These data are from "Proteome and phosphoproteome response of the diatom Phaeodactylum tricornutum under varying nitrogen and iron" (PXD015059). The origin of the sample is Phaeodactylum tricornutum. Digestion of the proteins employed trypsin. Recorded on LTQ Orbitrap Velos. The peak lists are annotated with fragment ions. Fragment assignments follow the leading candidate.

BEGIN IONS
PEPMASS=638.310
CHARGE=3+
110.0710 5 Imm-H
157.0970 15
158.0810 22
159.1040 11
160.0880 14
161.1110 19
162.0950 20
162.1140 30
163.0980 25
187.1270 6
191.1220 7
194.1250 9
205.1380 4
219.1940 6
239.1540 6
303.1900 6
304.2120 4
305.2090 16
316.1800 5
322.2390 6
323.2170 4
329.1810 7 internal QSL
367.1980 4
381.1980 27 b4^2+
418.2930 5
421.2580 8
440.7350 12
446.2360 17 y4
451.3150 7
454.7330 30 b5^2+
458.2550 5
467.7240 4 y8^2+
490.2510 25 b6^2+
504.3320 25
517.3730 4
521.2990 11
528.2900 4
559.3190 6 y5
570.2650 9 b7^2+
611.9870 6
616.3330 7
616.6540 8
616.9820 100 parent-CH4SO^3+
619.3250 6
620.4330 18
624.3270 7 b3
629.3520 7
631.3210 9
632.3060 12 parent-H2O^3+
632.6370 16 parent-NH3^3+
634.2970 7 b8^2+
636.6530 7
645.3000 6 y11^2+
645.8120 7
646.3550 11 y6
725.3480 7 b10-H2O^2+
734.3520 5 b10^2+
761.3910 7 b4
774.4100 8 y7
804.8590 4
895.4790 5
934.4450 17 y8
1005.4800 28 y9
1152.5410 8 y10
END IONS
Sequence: (+304.21)-TAM(+15.99)HFAC(+57.02)QSLPSSR - 0.99
Molecular formula: C73[13C]7H129N24[15N]O25S2
Share of listed intensity explained: 48%
Cleavages seen: 8 of 13
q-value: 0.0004
From protein: Ankyrin repeat protein (PHATRDRAFT_44592, B7FUL5)
Residues: 66-79
Organism: Phaeodactylum tricornutum
Observed mass: 1911.908 Da
Order taken from the database: T1-M3, P11-R14